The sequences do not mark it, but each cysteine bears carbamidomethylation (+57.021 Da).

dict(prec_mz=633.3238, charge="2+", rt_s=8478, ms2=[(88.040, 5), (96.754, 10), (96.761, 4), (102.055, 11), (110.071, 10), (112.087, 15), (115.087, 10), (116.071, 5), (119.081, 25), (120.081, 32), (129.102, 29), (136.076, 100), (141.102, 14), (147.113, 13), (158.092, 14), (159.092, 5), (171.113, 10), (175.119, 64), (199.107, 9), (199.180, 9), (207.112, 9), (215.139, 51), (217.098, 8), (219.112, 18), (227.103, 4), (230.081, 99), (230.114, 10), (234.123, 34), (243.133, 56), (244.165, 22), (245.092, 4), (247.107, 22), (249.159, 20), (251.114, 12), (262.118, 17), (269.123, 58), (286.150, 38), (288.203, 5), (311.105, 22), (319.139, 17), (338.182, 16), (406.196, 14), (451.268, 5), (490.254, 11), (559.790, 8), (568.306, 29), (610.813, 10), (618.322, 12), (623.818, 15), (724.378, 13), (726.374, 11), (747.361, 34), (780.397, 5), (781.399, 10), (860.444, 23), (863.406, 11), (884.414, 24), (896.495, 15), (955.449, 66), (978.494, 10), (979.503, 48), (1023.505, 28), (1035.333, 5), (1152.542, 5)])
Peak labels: 175.119 (y1), 618.322 (y5), 747.361 (y6), 860.444 (y7), 1023.505 (y8), 1152.542 (y9), 243.133 (b2), 406.196 (b3), 158.092 (y1-NH3), 215.139 (a2), 102.055 (immonium E), 112.087 (immonium R-NH3), 136.076 (immonium Y)
Top hit: IEYIENEISR
Estimated confidence: almost certain, 98%
Error: +2.5 ppm
Explained intensity: 32%
Bond coverage: 6 of 9
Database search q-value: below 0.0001
From protein: Prefoldin subunit 6 (TRIADDRAFT_53348, B3RNZ6)
Location: 87-96
Observed mass: 1264.633 Da
Order taken from the database: N6-S9

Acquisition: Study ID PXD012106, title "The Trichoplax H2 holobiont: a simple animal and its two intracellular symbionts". The sample comes from Trichoplax sp. H2. Sample details: material: whole animals. Proteolysis was carried out with trypsin. MS instrument: Q Exactive | fragmentation: HCD.